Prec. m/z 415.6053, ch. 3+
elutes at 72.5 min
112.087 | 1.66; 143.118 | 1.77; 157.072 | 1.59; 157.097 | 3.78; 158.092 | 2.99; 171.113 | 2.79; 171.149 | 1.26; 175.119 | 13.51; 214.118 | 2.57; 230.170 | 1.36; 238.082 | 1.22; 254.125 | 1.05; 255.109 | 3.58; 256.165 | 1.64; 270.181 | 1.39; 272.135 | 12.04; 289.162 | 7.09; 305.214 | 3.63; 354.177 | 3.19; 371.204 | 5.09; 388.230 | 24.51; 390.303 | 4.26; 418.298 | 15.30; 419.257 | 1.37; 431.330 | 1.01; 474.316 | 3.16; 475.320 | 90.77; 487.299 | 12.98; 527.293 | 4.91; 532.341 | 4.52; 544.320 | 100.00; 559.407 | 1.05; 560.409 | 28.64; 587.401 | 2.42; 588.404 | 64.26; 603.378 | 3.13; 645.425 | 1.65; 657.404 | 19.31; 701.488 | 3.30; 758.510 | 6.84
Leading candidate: (tmtpro)-LGIIGVVNR
Reliability: confident
Chemical formula: C50[13C]7H102N14[15N]2O14 | Calculated mass: 1243.7937 Da | Matched intensity: 93% | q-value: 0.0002 | Protein's organism: Rattus norvegicus | Residues whose order the peaks leave open: none
Fragment assignments: 112.09 [Imm-R-17], 143.12 [int GI-28], 157.10 [int GV], 158.09 [y1-17], 171.11 [int GI], 175.12 [y1], 214.12 [int VN], 256.17 [int GVV], 270.18 [int IGV], 272.14 [y2-17], 289.16 [y2], 305.21 [tag ion], 371.20 [y3-17], 388.23 [y3], 390.30 [a1], 418.30 [b1], 475.32 [b2], 487.30 [y4], 527.29 [y5-17], 544.32 [y5], 560.41 [a3], 588.40 [b3], 657.40 [y6], 701.49 [b4], 758.51 [b5]

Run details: Sample species: Rattus norvegicus. Conditions of this sample: material: hippocampus; time: aged (70 weeks old at start); tmt mix: ethanol gavage and water gavage rats; fraction: 21. The protease here was trypsin. What were the spectra measured on? Q Exactive HF.